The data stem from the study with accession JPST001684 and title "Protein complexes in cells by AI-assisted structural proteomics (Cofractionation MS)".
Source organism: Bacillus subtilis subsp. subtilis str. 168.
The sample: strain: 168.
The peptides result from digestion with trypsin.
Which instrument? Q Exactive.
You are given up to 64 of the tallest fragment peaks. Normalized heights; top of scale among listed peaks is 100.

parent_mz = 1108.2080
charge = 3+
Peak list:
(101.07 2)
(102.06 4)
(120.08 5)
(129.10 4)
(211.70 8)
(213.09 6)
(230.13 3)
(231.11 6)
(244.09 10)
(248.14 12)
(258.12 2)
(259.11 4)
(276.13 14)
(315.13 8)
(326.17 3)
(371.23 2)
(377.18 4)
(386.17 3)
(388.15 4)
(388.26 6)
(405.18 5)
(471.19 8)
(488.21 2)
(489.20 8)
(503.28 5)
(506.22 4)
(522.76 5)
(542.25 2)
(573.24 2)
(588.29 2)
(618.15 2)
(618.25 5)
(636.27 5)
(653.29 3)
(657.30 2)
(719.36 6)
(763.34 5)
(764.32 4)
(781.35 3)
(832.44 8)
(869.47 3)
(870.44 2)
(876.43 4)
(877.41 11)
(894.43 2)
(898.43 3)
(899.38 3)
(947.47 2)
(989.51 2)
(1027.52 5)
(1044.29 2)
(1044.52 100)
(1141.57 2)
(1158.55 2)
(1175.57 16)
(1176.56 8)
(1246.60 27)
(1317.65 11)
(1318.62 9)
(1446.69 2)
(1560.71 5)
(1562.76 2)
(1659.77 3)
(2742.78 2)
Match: QFETFQILNEKGEVVNEAAMPDLTDDQLK [firm, 99%]
Mods: none; Calculated monoisotopic mass: 3321.6075 Da; Error: -1.6 ppm; Backbone bonds with an ion: 19 of 28; Protein: Pyruvate dehydrogenase E1 component subunit alpha (pdhA, P21881); Organism: Bacillus subtilis; Precursor neutral mass: 3321.602 Da
Annotation:
* 101.07 = a(1)
* 102.06 = immonium E
* 120.08 = immonium F
* 129.10 = y(1)-H2O
* 213.09 = int. PD
* 244.09 = int. NE
* 248.14 = a(2)
* 258.12 = b(2)-H2O
* 259.11 = b(2)-NH3
* 276.13 = b(2)
* 315.13 = int. NEA
* 326.17 = int. PDL
* 371.23 = y(3)-NH3
* 377.18 = a(3)
* 386.17 = int. NEAA
* 388.15 = b(3)-NH3
* 388.26 = y(3)
* 405.18 = b(3)
* 488.21 = b(4)-H2O
* 489.20 = b(4)-NH3
* 503.28 = y(4)
* 506.22 = b(4)
* 522.76 = y(9)²⁺
* 588.29 = y(10)²⁺
* 636.27 = b(5)-NH3
* 653.29 = b(5)
* 719.36 = y(6)
* 763.34 = b(6)-H2O
* 764.32 = b(6)-NH3
* 781.35 = b(6)
* 832.44 = y(7)
* 876.43 = b(7)-H2O
* 877.41 = b(7)-NH3
* 894.43 = b(7)
* 947.47 = y(8)
* 989.51 = b(8)-H2O
* 1044.52 = y(9)
* 1158.55 = y(21)²⁺
* 1175.57 = y(10)
* 1246.60 = y(11)
* 1317.65 = y(12)
* 1446.69 = y(13)
* 1560.71 = y(14)
* 1659.77 = y(15)